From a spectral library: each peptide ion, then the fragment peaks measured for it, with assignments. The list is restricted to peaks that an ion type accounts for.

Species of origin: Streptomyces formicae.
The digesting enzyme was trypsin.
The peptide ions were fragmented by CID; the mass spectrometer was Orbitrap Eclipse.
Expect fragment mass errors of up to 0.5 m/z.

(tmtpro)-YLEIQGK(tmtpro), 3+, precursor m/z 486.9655
m/z=318.76 I=382 ion=y3 2+
m/z=375.26 I=176 ion=y4 2+
m/z=403.22 I=28 ion=b4-H2O 2+
m/z=412.30 I=650 ion=b4 2+
m/z=451.39 I=143 ion=y1
m/z=452.32 I=19 ion=y1 isotope
m/z=467.28 I=23 ion=b5-H2O 2+
m/z=476.26 I=247 ion=b5 2+
m/z=481.05 I=20 ion=precursor-H2O 3+
m/z=504.82 I=127 ion=b6 2+
m/z=508.35 I=1000 ion=y2
m/z=509.31 I=137 ion=y2 isotope
m/z=581.37 I=47 ion=b2
m/z=619.37 I=64 ion=y3-NH3
m/z=620.36 I=14 ion=y3-NH3 isotope
m/z=636.43 I=175 ion=y3
m/z=637.40 I=31 ion=y3 isotope
m/z=710.43 I=689 ion=b3
m/z=711.37 I=169 ion=b3 isotope
m/z=823.48 I=269 ion=b4
m/z=824.45 I=84 ion=b4 isotope
Confidence: confident

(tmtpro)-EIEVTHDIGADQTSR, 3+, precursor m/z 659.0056
m/z=491.28 I=327 ion=y4
m/z=492.28 I=138 ion=y4 isotope
m/z=507.30 I=126 ion=b6 2+
m/z=550.26 I=267 ion=y10 2+
m/z=564.83 I=1000 ion=b7 2+
m/z=606.25 I=223 ion=y5
m/z=621.31 I=459 ion=b8 2+
m/z=649.89 I=164 ion=b9 2+
m/z=676.45 I=426 ion=b3
m/z=677.32 I=195 ion=y6
m/z=685.35 I=90 ion=b10 2+
m/z=734.32 I=805 ion=y7
m/z=735.32 I=435 ion=y7 isotope
m/z=742.89 I=219 ion=b11 2+
m/z=775.49 I=227 ion=b4
m/z=847.41 I=452 ion=y8
m/z=858.52 I=146 ion=b5-H2O
m/z=859.45 I=78 ion=b5-H2O isotope
m/z=876.52 I=375 ion=b5
m/z=962.39 I=521 ion=y9
m/z=963.46 I=405 ion=y9 isotope
m/z=1099.51 I=105 ion=y10
m/z=1100.45 I=79 ion=y10 isotope
Confidence: confident

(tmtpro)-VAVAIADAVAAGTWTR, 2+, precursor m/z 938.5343
m/z=376.19 I=133 ion=a1
m/z=404.30 I=477 ion=b1
m/z=475.33 I=401 ion=b2
m/z=574.35 I=456 ion=b3
m/z=620.17 I=69 ion=y5
m/z=645.43 I=428 ion=b4
m/z=691.35 I=166 ion=y6
m/z=758.55 I=361 ion=b5
m/z=762.36 I=213 ion=y7
m/z=829.57 I=215 ion=b6
m/z=861.45 I=73 ion=y8
m/z=914.48 I=99 ion=y9-H2O
m/z=929.50 I=86 ion=precursor-H2O 2+
m/z=932.49 I=358 ion=y9
m/z=944.58 I=148 ion=b7
m/z=1015.65 I=151 ion=b8
m/z=1047.46 I=221 ion=y10
m/z=1114.67 I=219 ion=b9
m/z=1118.54 I=549 ion=y11
m/z=1119.55 I=138 ion=y11 isotope
m/z=1185.63 I=134 ion=b10
m/z=1231.62 I=439 ion=y12
m/z=1232.59 I=88 ion=y12 isotope
m/z=1256.74 I=88 ion=b11
m/z=1302.64 I=865 ion=y13
m/z=1303.70 I=160 ion=y13 isotope
m/z=1401.77 I=408 ion=y14
m/z=1402.66 I=73 ion=y14 isotope
m/z=1472.75 I=1000 ion=y15
m/z=1473.82 I=277 ion=y15 isotope
Confidence: confident